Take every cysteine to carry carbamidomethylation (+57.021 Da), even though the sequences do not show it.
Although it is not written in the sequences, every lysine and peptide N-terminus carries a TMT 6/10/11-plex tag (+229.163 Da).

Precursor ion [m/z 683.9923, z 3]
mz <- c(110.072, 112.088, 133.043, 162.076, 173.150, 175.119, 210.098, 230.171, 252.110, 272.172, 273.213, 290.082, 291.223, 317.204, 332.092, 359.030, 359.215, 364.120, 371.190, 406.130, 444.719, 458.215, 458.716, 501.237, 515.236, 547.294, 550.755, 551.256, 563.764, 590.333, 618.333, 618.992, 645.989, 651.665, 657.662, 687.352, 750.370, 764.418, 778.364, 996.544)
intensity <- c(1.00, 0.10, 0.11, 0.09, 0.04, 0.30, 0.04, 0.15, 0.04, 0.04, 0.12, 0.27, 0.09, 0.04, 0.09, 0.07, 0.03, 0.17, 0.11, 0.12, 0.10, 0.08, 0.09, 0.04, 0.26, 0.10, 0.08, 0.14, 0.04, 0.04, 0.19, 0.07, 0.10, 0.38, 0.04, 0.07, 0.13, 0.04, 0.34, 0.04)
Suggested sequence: ETSACHNAAGLNS[+79.9663]PRR [confident, 99%]
Chemical formula: C76[13C]4H134N28[15N]O30PS | Precursor mass error: +6.6 ppm | Intensity explained: 55% | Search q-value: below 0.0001 | From protein: A-kinase anchor protein SPHKAP (Sphkap, Q6NSW3) | Protein positions: 1391-1406 | Species: Mus musculus | Precursor neutral mass: 2048.955 Da | Residues whose order the peaks leave open: T2-S3, A9-R15
Peak annotations: 110.072: immonium H, 112.088: immonium R-17, 133.043: immonium C(cam), 175.119: y1, 230.171: whole tag, 252.110: internal HN, 359.215: b1, 458.215: b6(2+), 515.236: b7(2+), 547.294: b3, 550.755: b8(2+), 590.333: a4, 618.333: b4, 750.370: a5, 778.364: b5

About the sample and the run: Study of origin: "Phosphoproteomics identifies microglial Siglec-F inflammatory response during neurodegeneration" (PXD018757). The material is from Mus musculus. The digestion used trypsin. Precursor fragmentation: HCD.